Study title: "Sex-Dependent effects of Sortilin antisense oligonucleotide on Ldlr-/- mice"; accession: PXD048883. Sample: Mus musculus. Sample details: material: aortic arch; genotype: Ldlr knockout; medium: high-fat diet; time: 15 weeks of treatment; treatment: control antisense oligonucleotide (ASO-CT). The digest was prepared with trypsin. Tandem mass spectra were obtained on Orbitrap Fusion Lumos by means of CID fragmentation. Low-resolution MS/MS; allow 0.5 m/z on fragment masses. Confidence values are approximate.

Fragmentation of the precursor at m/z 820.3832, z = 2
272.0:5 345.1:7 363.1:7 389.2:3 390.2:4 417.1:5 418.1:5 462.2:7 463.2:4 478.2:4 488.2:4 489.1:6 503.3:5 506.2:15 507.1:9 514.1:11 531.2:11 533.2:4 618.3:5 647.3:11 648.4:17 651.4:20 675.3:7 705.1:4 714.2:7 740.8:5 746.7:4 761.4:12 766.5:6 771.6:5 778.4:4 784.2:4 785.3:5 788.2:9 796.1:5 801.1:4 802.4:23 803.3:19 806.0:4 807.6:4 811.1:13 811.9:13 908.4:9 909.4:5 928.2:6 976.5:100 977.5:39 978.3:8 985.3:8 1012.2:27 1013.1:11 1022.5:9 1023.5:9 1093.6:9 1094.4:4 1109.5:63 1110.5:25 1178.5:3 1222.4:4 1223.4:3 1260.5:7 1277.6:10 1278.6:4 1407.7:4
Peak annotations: y3+ +ESK (363.1), y4+ +V (462.2), y5+ +A (533.2), y6+ +N (647.3), y7+ +N (761.4), y8+ +F (908.4), y9+ +N (1022.5), y10+ +S (1109.5), b4+ (418.1), b5+ +I (531.2), b6+ +S (618.3), b11+ (1178.5), b12+ +V (1277.6), b5-NH3+ (514.1), b7-H2O+ (714.2), b12-NH3+ (1260.5), a4+ (390.2), a5+ (503.3), y8+ 13C (909.4), y10+ 13C (1110.5), b12+ 13C (1278.6)
Sequence: SSENISNFNNAVESK
Probability correct: 99%
Modified residues: none
Formula: C67H106N20O28
Calculated monoisotopic mass: 1638.7485 Da
Precursor error: +2.0 ppm
Intensity explained: 32%
Bonds covered: 9 of 14
Source protein: PDZ and LIM domain protein 1 (Pdlim1, O70400)
Location: 150-164
Precursor neutral mass: 1638.752 Da
Residues the ladder does not order: S1-N4, E13-K15